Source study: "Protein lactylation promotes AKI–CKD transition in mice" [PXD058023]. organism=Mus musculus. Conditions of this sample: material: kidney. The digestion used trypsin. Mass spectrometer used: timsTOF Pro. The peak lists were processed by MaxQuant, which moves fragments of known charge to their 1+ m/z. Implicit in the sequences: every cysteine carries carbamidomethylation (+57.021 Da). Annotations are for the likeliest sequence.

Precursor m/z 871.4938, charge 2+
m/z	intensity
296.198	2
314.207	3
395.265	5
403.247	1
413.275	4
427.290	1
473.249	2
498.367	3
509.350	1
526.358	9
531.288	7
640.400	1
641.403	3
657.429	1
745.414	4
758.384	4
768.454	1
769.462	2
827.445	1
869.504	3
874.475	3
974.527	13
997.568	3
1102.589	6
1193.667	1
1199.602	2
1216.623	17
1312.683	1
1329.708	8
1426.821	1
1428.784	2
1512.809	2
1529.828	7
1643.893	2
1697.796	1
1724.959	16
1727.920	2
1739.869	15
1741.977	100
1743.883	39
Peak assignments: b3-H2O (296.198); b3 (314.207); b4-H2O (395.265); b4 (413.275); int(LTVI) (427.290); a5 (498.367); b5 (526.358); y4 (531.288); b6 (640.400); y5 (745.414); b7 (768.454); b8 (869.504); y7 (974.527); b9 (997.568); y8 (1102.589); b10-H2O (1193.667); y9-NH3 (1199.602); y9 (1216.623); y10-NH3 (1312.683); y10 (1329.708); y11 (1428.784); y12-NH3 (1512.809); y12 (1529.828); precursor (1741.977)
Best match: VLTVINQTQK(+86.04)ENLR
Reliability: 90%
Not ruled out: none found
Modified residues: hydroxyisobutyrylation on K10 | Molecular formula: C75H132N22O25 | Error: -0.2 ppm | Cleavages seen: 9 of 13 | Protein match: Large ribosomal subunit protein uL29 (Rpl35, Q6ZWV7) | Precursor neutral mass: 1740.973 Da | Stretches of unproven order: V1-L2, E11-R14